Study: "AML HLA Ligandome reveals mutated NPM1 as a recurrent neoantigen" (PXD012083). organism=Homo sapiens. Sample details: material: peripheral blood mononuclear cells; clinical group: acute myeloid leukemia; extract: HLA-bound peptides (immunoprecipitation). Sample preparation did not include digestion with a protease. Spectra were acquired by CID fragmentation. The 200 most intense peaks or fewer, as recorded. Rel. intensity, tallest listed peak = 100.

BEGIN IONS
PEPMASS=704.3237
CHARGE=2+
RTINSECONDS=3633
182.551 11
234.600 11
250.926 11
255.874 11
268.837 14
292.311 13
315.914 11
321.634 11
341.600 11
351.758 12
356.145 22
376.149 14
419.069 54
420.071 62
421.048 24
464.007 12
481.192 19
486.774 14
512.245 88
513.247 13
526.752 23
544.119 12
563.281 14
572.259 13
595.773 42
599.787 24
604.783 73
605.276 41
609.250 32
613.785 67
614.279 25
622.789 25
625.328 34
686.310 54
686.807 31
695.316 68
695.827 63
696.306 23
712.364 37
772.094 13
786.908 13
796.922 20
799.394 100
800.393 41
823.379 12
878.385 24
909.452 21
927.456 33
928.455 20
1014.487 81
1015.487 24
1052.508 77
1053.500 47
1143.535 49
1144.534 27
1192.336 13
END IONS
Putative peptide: YTESQSSLRSSY
How sure: 99%
Other candidates: none in contention
Modifications: none | Explained intensity: 62% | Neutral mass: 1406.633 Da | Residues the ladder does not order: none
Annotation: 799.394: y7; 512.245: y4; 1014.487: y9; 1052.508: b9; 604.783: b11-H2O++; 695.316: parent-H2O++; 613.785: b11++; 1143.535: y10; 800.393: y7 13C; 605.276: b11-NH3++; 712.364: y6; 625.328: y5; 927.456: y8; 609.250: b5; 1144.534: y10 13C; 622.789: y11++; 614.279: y11-NH3++; 1015.487: y9 13C; 878.385: b8-H2O; 526.752: b9++; 356.145: y3; 909.452: y8-H2O; 928.455: y8 13C; 481.192: b4; 376.149: b3-H2O; 513.247: y4 13C; 572.259: y10++